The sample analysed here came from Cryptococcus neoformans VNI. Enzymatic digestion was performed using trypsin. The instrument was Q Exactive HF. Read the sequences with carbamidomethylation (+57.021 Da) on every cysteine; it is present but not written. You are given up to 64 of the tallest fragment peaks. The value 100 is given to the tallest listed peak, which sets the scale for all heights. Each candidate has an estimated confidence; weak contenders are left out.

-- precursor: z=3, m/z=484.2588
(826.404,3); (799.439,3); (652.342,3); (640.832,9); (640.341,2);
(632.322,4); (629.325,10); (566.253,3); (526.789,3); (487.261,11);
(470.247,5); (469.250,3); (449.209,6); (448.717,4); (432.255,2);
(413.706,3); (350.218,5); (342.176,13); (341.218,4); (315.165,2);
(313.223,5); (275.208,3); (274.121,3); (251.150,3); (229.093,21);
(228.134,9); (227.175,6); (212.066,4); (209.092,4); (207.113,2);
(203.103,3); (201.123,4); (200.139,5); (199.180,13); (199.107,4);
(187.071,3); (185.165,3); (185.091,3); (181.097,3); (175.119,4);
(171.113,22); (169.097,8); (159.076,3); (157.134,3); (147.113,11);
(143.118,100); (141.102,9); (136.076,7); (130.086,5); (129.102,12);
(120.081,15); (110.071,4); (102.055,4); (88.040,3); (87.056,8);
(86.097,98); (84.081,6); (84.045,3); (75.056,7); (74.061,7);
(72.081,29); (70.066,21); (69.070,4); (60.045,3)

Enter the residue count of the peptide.
Residue count: 13.

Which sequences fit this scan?
GINNILADHNIEK (0.99)

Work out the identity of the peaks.
y1 2+ 74.061, imm E-H2O 84.045, imm K-NH3 84.081, imm L/I 86.097, imm N 87.056, imm D 88.040, imm E 102.055, imm H 110.071, y1-H2O 129.102, y1-NH3 130.086, a2 143.118, y1 147.113, internal AD-CO 159.076, b2 171.113, internal AD 187.071, internal IL-CO 199.180, internal IN-CO 200.139, internal IL 227.175, internal IN 228.134, internal NN 229.093, internal NIL 341.218, internal INN 342.176, y7 2+ 413.706, y8 2+ 470.247, y9 2+ 526.789, y11-NH3 2+ 632.322, y5 640.341, y11 2+ 640.832, y7 826.404

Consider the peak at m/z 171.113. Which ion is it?
At m/z 171.113 the ion is b2, which denotes the first 2 residues (GI), charge 1+.

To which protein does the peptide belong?
2-oxoglutarate reductase (CNAG_00774, J9VML7), residues 452 to 464.